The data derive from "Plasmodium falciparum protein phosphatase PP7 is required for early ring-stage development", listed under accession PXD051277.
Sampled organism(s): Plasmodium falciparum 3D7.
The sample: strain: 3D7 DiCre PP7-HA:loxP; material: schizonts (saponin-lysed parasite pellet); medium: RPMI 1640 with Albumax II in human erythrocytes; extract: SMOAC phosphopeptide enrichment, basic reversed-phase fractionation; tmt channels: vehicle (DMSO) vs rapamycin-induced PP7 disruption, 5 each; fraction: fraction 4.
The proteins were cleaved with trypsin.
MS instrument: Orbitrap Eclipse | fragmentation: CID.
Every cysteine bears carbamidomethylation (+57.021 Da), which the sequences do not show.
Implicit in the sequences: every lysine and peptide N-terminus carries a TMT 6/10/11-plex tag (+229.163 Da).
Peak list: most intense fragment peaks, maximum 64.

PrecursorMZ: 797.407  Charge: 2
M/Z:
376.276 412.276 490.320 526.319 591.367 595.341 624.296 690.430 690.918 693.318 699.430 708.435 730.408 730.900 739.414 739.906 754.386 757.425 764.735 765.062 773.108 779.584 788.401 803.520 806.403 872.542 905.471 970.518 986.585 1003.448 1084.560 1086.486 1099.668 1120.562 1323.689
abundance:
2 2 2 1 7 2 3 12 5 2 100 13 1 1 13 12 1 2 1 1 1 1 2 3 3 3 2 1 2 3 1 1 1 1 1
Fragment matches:
376.276  y1 +K
490.320  y2 +N
591.367  y3 +T
690.430  y4 +V
803.520  y5 +I
970.518  y6 +S(ph)
1084.560  y7 +N
624.296  b3 +S(ph)IN
1003.448  b6 +S(ph)IV
872.542  y6-H3PO4
986.585  y7-H3PO4
1099.668  y8-H3PO4
412.276  b2-H3PO4
526.319  b3-H3PO4
693.318  b4-H3PO4
806.403  b5-H3PO4
905.471  b6-H3PO4
1086.486  b7-H2O
1120.562  b8-H3PO4
788.401  precursor-H2O(2+)
Assignment: S(ph)INS(ph)IVTNK
Estimated probability: 0.99
Could also be: none in contention
Modifications: phosphorylation on S1 and phosphorylation on S4 | Formula: C57[13C]8H116N14[15N]2O25P2 | Bonds covered: 7 of 8 | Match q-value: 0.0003 | Protein: Uncharacterized protein (PF3D7_1122500, Q8IIE1) | Protein positions: 1585-1593 | Taxon: Plasmodium falciparum | Observed mass: 1592.799 Da